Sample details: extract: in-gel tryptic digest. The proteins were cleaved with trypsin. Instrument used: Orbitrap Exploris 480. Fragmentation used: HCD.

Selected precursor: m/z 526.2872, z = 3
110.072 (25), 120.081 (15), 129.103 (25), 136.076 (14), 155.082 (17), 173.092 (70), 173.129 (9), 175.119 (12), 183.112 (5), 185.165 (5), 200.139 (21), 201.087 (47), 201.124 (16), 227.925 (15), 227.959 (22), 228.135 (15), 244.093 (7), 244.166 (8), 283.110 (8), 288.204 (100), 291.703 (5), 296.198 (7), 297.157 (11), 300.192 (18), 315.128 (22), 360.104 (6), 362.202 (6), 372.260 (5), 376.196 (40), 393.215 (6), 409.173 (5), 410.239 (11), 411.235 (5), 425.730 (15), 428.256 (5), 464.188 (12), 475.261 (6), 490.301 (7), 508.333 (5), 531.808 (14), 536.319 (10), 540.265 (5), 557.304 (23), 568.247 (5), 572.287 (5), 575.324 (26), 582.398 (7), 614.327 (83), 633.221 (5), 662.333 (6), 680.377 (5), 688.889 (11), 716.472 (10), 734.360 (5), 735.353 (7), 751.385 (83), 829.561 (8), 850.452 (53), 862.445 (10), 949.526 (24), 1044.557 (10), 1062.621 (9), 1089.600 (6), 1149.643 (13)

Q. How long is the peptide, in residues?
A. Number of residues: 15.

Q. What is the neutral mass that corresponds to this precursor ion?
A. By the relation M = (m/z − 1.00728) × 3, M is 1575.840 Da.

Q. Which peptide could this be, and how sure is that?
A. AENLSLVVHGPGDLR (99%)

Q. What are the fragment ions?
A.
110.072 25 immonium H
120.081 15 none
129.103 25 none
136.076 14 none
155.082 17 GP internal
173.092 70 a(2)
173.129 9 LS-28 internal
175.119 12 y(1)
183.112 5 LS-18 internal
185.165 5 none
200.139 21 NL-28 internal
201.087 47 b(2)
201.124 16 LS internal
227.925 15 none
227.959 22 none
228.135 15 NL internal
244.093 7 EN internal
244.166 8 none
283.110 8 none
288.204 100 y(2)
291.703 5 none
296.198 7 none
297.157 11 none
300.192 18 SLV internal
315.128 22 b(3)
360.104 6 none
362.202 6 none
372.260 5 none
376.196 40 y(7)^2
393.215 6 none
409.173 5 none
410.239 11 none
411.235 5 none
425.730 15 y(8)^2
428.256 5 none
464.188 12 none
475.261 6 y(9)^2
490.301 7 none
508.333 5 none
531.808 14 y(10)^2
536.319 10 none
540.265 5 none
557.304 23 y(5)
568.247 5 none
572.287 5 none
575.324 26 y(11)^2
582.398 7 none
614.327 83 y(6)
633.221 5 none
662.333 6 none
680.377 5 y(13)-17^2
688.889 11 y(13)^2
716.472 10 none
734.360 5 y(7)-17
735.353 7 none
751.385 83 y(7)
829.561 8 none
850.452 53 y(8)
862.445 10 none
949.526 24 y(9)
1044.557 10 none
1062.621 9 none
1089.600 6 none
1149.643 13 y(11)

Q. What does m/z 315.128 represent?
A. Peak m/z 315.128 -> b(3): the first 3 residues (AEN), charge 1+.